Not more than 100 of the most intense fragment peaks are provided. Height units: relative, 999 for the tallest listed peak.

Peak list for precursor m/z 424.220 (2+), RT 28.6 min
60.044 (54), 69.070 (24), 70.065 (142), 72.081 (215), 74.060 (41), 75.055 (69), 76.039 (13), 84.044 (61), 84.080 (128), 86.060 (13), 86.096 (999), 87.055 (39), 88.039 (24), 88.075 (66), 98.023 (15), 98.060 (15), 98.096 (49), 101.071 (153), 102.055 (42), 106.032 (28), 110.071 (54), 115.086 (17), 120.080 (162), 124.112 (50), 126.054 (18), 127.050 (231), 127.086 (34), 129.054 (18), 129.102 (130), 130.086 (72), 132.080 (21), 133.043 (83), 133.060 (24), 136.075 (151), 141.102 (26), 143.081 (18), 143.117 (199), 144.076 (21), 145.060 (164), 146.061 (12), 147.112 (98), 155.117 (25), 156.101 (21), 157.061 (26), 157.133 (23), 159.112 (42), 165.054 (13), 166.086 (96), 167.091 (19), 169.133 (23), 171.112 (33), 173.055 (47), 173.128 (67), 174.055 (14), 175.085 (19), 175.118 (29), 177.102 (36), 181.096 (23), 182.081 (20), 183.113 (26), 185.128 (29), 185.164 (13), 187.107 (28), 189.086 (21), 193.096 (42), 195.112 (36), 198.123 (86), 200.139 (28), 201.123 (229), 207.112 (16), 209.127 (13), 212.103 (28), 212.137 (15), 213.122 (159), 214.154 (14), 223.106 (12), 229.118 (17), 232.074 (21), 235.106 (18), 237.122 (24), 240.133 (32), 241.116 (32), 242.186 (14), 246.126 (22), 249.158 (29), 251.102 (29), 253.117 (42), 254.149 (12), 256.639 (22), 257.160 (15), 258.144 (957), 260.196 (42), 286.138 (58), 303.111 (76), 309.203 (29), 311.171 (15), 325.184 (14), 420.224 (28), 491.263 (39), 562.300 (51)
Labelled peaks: y1 +K (147.11) | y2 +I (260.20) | y3 +C[+57.0215] (420.22) | y4 +A (491.26) | y5 +A (562.30) | b1 +[+57.0215]-D (173.06) | b2 +L (286.14) | y1-H2O (129.10) | y1-NH3 (130.09) | y2-H2O (242.19) | a1 (145.06) | a2 (258.14) | internal-AAC[+57.0215] (303.11) | imm K-NH3 (84.08) | imm L/I (86.10) | imm D (88.04) | imm C(cam) (133.04)
Ranked matches:
* [+57.0215]-DLAAC[+57.0215]IK | 0.75

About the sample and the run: Enzyme used for proteolysis: trypsin. Dissociation method: HCD.